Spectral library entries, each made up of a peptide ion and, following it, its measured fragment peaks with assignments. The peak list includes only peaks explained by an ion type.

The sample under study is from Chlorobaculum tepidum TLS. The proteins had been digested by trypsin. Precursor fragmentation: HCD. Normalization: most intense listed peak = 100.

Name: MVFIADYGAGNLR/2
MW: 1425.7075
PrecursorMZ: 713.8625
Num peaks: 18
203.121 52 a2
228.134 5 internal NL
231.116 50 b2
233.164 24 internal FI-CO
247.144 6 internal VF
261.159 10 internal FI
288.203 17 y2
300.156 3 internal IAD
332.197 3 internal FIA
378.185 32 b3
459.267 7 y4
530.303 5 y5
587.326 27 y6
750.389 61 y7
865.416 41 y8
936.453 100 y9
1049.537 33 y10
1196.605 44 y11
ID confidence: very high, 99%

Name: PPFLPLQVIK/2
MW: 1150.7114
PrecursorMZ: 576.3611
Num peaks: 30
183.149 5 internal LP-CO
185.164 11 internal VI-CO
195.112 10 b2
211.144 9 internal LP
213.159 9 internal VI
217.133 43 internal PF-CO
228.134 10 internal QV
233.165 21 internal FL-CO
245.128 71 internal PF
260.197 29 y2
261.159 9 internal FL
339.202 37 internal PLQ
342.181 23 b3
358.213 21 internal PFL
427.270 22 a4
438.271 34 internal PLQV
455.265 62 b4
527.837 27 y9²⁺
528.338 33 y9²⁺+i
551.356 16 internal PLQVI
637.410 12 a6
665.401 29 b6
696.406 12 internal PFLPLQ
697.461 100 y6
793.460 48 b7
810.544 49 y7
892.526 41 b8
957.612 34 y8
1005.618 10 b9
1054.665 42 y9
ID confidence: very high, 99%